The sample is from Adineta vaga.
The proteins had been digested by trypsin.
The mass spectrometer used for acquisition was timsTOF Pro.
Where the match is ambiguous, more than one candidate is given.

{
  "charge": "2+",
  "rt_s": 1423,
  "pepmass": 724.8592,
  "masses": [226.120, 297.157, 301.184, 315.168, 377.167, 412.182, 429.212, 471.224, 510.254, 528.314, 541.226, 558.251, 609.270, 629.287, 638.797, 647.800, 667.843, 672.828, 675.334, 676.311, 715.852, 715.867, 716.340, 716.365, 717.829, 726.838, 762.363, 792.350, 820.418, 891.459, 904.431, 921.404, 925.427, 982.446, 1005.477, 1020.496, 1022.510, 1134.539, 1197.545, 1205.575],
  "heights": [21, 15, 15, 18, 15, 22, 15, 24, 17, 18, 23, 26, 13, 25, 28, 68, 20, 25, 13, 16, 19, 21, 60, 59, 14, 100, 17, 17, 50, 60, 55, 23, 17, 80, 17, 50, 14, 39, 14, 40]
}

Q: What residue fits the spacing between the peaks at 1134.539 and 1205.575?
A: The observed gap, 71.036, agrees with the residue mass of alanine (A), 71.037.

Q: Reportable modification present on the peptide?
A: The answer is no.

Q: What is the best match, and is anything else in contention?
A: DKANEAYENLGPK (prob. 0.99)

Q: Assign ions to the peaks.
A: 226.120 b2-H2O, 297.157 b3-H2O, 301.184 y3, 315.168 b3, 412.182 b4-NH3, 429.212 b4, 528.314 y5, 541.226 b5-NH3, 558.251 b5, 629.287 b6, 715.852 p-H2O(2+), 716.340 p-NH3(2+), 792.350 b7, 820.418 y7, 891.459 y8, 921.404 b8, 1020.496 y9, 1134.539 y10, 1205.575 y11